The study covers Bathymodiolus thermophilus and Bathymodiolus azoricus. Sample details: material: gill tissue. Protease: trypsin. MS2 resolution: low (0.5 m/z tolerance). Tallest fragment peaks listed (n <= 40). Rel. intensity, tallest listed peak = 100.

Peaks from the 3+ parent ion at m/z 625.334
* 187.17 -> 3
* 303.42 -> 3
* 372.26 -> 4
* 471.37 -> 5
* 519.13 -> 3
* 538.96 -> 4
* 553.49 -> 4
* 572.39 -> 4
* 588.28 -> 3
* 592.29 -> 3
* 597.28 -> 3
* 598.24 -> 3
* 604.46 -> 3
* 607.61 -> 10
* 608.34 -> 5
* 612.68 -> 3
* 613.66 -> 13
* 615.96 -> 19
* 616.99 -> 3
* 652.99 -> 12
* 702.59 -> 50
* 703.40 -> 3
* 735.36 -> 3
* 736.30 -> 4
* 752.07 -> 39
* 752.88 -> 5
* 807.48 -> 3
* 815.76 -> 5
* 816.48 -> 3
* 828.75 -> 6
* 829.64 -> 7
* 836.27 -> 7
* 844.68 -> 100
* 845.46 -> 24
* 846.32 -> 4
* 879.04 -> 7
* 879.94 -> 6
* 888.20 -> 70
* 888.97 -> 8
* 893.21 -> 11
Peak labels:
- y10++, 588.28
- y11++, 652.99
- y12++, 702.59
- y13++, 752.07
- y15++, 844.68
- y16++, 888.20
- b2+, 187.17
- b4+, 372.26
- b5+, 471.37
- b12++, 615.96
Proposed peptide: VSGQVVEIDSSEIIDRK (0.99)
Elemental formula: C79H136N22O30
Share of listed intensity explained: 64%
Bond coverage: 7 of 16
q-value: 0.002
Neutral mass: 1872.980 Da